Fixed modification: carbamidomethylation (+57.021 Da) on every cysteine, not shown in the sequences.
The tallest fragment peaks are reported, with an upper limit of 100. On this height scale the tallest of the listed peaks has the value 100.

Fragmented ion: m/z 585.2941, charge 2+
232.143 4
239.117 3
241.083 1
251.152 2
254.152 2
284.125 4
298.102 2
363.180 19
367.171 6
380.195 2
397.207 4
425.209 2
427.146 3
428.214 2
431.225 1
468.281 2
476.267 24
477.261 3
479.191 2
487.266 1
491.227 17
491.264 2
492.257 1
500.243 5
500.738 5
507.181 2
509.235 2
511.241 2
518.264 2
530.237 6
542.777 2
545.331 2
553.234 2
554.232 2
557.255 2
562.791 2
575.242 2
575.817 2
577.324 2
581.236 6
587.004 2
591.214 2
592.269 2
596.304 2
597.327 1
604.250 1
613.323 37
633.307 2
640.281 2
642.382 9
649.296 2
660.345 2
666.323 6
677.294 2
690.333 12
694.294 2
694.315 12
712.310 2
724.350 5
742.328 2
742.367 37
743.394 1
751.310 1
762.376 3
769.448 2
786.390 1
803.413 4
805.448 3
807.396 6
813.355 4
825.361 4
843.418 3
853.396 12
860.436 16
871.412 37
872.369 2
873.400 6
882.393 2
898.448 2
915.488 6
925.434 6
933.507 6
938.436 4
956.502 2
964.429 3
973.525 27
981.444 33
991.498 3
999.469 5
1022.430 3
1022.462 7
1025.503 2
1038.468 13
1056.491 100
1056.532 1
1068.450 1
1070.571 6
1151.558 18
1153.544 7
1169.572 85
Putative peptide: IGQEEHLMGR
Probability correct: 0.99
Monoisotopic mass: 1168.5659 Da | Error: +6.6 ppm | Share of listed intensity explained: 64% | Cleavages seen: 8 of 9 | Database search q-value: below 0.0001 | Precursor neutral mass: 1168.574 Da
Matched peaks:
1056.49	y9
1169.57	precursor
742.37	y6
613.32	y5
871.41	y7
981.44	y8-H2O
476.27	y4
363.18	y3
491.23	y8-H2O++
1038.47	y9-H2O
853.40	y7-H2O
694.32	b6
807.40	b7
666.32	a6
500.24	y8++
724.35	y6-H2O
999.47	y8
232.14	y2
938.44	b8
557.26	b5
596.30	y5-NH3
677.29	b6-NH3
428.21	b4
251.15	int HL
380.20	int EHL
509.24	int EEHL

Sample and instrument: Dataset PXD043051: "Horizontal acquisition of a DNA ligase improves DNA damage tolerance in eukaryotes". This sample is of Adineta vaga origin. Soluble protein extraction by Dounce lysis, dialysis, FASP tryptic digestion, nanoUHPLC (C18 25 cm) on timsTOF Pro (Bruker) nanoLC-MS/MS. Sample conditions: material: whole animal soluble protein extract. Proteins were subjected to digestion with trypsin. Measured on timsTOF Pro.